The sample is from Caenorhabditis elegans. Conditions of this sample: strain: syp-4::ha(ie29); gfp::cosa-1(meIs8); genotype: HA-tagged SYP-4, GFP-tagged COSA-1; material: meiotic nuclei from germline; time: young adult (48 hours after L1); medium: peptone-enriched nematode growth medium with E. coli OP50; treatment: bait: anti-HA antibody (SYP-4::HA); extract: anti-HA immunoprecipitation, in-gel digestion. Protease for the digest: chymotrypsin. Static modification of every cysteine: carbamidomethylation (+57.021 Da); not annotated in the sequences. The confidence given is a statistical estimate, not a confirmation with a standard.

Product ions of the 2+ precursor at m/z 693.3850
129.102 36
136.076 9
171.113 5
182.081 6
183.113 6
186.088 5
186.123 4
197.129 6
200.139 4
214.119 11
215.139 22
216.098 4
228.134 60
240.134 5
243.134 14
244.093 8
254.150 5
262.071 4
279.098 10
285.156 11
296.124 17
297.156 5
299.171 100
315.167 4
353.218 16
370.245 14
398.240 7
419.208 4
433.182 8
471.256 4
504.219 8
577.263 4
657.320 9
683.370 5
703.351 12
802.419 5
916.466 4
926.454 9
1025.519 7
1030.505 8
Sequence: ADGVKADPTAVKTL 0.60
Measured neutral mass: 1384.755 Da
Marked peaks: y2-18 at 215.14; a3 at 216.10; b3 at 244.09; b9-18^2 at 419.21; b5 at 471.26; b7 at 657.32; b10 at 926.45; b11 at 1025.52